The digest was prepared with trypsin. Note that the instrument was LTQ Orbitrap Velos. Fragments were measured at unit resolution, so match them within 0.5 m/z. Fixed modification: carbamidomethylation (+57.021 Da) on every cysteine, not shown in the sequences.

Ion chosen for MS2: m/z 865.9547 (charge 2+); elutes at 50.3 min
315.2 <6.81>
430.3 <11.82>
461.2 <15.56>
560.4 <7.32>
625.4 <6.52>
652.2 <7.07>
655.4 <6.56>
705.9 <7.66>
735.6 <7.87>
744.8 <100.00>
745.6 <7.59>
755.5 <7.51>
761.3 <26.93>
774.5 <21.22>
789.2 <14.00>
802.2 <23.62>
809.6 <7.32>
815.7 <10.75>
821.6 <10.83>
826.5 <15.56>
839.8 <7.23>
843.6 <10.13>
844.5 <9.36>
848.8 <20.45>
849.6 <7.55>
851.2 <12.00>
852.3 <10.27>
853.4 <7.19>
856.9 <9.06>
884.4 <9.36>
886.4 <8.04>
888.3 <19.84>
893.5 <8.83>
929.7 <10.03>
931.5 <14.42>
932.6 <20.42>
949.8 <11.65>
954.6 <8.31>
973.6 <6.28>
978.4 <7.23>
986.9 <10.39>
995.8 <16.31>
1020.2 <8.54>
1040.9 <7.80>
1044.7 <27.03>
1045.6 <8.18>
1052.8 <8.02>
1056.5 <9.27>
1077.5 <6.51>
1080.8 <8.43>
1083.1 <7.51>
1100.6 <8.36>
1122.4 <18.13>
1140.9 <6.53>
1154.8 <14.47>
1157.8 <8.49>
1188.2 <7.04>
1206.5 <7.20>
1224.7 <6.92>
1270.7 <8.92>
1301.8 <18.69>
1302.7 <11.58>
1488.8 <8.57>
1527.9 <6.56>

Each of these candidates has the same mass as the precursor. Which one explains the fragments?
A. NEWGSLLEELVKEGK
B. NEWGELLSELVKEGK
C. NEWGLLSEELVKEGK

A

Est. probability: 99%
Identified fragments:
y13++ 744.8
y9 1044.7
y7 802.2
y12 1301.8
y4 461.2
y8 931.5
b3 430.3
y12 isotope 1302.7
parent-H2O++ 856.9
b11 1270.7
y10 1157.8
y9 isotope 1045.6
y13-H2O++ 735.6
y5 560.4
y3-H2O 315.2
b13 1527.9
y6-H2O 655.4